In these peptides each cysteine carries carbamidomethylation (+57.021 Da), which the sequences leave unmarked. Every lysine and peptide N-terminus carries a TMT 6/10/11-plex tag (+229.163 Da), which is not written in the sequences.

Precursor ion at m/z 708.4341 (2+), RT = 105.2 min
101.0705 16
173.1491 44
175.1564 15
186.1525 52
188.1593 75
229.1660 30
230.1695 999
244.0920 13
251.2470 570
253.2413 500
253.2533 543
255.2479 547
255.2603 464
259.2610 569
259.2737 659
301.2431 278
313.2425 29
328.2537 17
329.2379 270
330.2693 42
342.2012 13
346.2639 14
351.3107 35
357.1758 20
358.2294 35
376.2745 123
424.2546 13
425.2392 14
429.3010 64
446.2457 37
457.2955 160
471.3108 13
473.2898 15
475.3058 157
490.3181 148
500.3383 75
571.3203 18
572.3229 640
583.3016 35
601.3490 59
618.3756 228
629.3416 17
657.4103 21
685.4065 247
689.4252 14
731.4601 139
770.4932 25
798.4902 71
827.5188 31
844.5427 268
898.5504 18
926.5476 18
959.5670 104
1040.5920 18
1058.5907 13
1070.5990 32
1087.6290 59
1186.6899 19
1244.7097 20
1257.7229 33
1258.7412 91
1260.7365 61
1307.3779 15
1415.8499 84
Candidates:
#1 VQN[+0.9840]LIQNK, probability 99%
Elemental formula: C57[13C]8H112N14[15N]2O18; Calculated monoisotopic mass: 1414.8550 Da; Precursor error: -0.9 ppm; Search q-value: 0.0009; From protein: Vitellogenin (MGAL_10B083961, A0A8B6F3S5); Position in protein: 1716-1723; Organism: Mytilus galloprovincialis; Residues the ladder does not order: none
Ions assigned: 101.0705 Q immonium; 230.1695 cleaved tag; 301.2431 a1; 329.2379 b1; 342.2012 internal N[+0.9840]LI; 357.1758 internal QN[+0.9840]L; 376.2745 y1; 429.3010 a2; 457.2955 b2; 473.2898 y2-NH3; 490.3181 y2; 572.3229 b3; 601.3490 y3-NH3; 618.3756 y3; 657.4103 a4; 685.4065 b4; 731.4601 y4; 770.4932 a5; 798.4902 b5; 827.5188 y5-NH3; 844.5427 y5; 898.5504 a6; 926.5476 b6; 959.5670 y6; 1040.5920 b7; 1070.5990 y7-NH3; 1087.6290 y7; 1415.8499 parent

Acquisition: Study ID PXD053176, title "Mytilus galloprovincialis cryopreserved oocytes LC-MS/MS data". Sample from Mytilus galloprovincialis. Conditions of this sample: material: oocytes; multiplexed conditions: seawater control, DMSO 1.5 M, ethylene glycol 1.5 M, each cryoprotectant with flash freezing or monitored slow freezing; fraction: 5. Protein cleavage by trypsin. The experiment used LTQ Orbitrap Elite as its mass spectrometer.